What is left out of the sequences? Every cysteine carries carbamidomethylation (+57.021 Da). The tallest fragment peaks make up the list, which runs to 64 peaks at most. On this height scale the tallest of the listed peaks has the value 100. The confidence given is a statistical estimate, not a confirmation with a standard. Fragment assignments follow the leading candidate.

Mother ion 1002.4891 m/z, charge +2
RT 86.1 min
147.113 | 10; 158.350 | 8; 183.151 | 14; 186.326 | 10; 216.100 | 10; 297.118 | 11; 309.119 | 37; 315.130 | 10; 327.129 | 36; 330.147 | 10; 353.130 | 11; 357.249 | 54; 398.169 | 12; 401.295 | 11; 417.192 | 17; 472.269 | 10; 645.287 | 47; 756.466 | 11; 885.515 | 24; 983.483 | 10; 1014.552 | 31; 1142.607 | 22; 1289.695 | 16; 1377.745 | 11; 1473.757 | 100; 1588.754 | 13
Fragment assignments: 315.130 (int QAD); 327.129 (b3-18); 398.169 (b4-18); 756.466 (y6); 885.515 (y7); 1014.552 (y8); 1142.607 (y9); 1289.695 (y10); 1473.757 (y12)
First choice: ESQADPSFQEELNQLLR
Certainty: highly likely, 90%
Chemical formula: C85H134N24O32
Monoisotopic mass: 2002.9596 Da
Bond coverage: 6 of 16
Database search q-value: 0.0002
From protein: Tryptophan synthase beta chain (trpB, Q97P32)
Taxon: Streptococcus pneumoniae

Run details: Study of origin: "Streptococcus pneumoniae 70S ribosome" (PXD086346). Material from Streptococcus pneumoniae TIGR4 was analysed. Proteolysis: trypsin. Instrument for these spectra: Q Exactive HF.